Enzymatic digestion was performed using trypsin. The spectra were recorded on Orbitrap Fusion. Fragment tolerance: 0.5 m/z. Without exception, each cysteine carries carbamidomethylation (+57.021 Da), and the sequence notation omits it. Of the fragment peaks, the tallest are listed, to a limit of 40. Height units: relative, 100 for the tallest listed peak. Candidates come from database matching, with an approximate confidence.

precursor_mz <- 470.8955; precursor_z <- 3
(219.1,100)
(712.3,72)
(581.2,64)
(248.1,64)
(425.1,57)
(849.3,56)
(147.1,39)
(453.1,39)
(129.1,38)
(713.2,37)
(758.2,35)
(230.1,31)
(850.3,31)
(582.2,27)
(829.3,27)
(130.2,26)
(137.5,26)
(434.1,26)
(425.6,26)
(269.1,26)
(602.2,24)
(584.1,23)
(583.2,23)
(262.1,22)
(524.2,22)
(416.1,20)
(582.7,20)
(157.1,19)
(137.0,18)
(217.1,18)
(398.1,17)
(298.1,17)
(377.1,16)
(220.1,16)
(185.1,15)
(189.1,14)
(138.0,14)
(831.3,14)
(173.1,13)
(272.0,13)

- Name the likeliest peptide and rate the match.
  FVDTVHMFGETK
Est. probability: 99%

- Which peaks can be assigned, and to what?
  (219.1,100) a2
(712.3,72) y6
(581.2,64) y5
(248.1,64) y2
(425.1,57) y7^2
(849.3,56) y7
(147.1,39) y1
(453.1,39) unassigned
(129.1,38) y1-H2O
(713.2,37) y6+i
(758.2,35) unassigned
(230.1,31) unassigned
(850.3,31) y7+i
(582.2,27) unassigned
(829.3,27) unassigned
(130.2,26) unassigned
(137.5,26) unassigned
(434.1,26) y4
(425.6,26) unassigned
(269.1,26) unassigned
(602.2,24) unassigned
(584.1,23) unassigned
(583.2,23) unassigned
(262.1,22) unassigned
(524.2,22) unassigned
(416.1,20) unassigned
(582.7,20) y10^2 or b10^2
(157.1,19) unassigned
(137.0,18) unassigned
(217.1,18) unassigned
(398.1,17) unassigned
(298.1,17) unassigned
(377.1,16) y3
(220.1,16) unassigned
(185.1,15) unassigned
(189.1,14) y3^2
(138.0,14) unassigned
(831.3,14) y7-H2O
(173.1,13) unassigned
(272.0,13) unassigned

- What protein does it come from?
  D-fructose 1,6-bisphosphatase class 2/sedoheptulose 1,7-bisphosphatase (Tery_0948, Q117I5), residues 329 to 340.

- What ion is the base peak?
  At m/z 219.1: a2, corresponding to the first 2 residues (FV), charge 1+, minus CO.

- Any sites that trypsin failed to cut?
  Missed cleavages: none.

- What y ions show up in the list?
  y1, y2, y3, y4, y5, y6 and y7.